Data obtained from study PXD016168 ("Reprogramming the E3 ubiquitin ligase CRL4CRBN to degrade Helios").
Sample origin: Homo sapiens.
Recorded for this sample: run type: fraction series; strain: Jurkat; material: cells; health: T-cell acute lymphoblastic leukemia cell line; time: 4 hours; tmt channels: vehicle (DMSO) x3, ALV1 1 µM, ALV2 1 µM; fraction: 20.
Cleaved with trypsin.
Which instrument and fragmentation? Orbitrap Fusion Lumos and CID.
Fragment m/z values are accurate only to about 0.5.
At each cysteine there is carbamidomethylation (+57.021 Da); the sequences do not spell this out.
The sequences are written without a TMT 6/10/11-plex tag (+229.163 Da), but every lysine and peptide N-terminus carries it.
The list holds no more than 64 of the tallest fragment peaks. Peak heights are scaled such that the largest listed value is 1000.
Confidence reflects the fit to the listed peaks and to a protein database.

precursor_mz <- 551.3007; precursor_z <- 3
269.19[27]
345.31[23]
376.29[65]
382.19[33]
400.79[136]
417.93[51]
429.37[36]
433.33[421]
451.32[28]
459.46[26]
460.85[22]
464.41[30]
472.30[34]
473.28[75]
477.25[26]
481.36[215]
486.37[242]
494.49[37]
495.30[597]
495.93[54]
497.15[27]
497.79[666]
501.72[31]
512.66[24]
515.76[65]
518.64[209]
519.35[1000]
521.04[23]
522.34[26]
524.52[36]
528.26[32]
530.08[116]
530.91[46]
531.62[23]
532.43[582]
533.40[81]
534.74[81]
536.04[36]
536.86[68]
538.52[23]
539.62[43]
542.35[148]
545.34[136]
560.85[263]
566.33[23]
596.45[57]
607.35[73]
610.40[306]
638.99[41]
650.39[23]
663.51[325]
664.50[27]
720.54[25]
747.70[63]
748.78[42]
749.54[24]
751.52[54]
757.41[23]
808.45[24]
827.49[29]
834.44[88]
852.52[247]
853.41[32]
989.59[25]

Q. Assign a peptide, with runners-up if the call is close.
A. EAGYTTHMVGK
Confidence in the match: high, 99%

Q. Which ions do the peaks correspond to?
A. 433.33 = y2+, 532.43 = y3+, 663.51 = y4+, 400.79 = y5++, 451.32 = y6++, 650.39 = b4+, 751.52 = b5+, 852.52 = b6+, 989.59 = b7+, 495.30 = b7++, 560.85 = b8++, 610.40 = b9++, 834.44 = b6-H2O+, 486.37 = b7-H2O++, 545.34 = p-H2O+++, 533.40 = y3+ 13C, 664.50 = y4+ 13C, 853.41 = b6+ 13C

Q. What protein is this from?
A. Arylsulfatase B (ARSB, P15848), residues 135 to 145.

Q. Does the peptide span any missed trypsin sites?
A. None were missed.

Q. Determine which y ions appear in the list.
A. y2, y3, y4, y5 and y6.

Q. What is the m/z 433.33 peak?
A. m/z 433.33 is y2+: the last 2 residues (GK), charge 1+.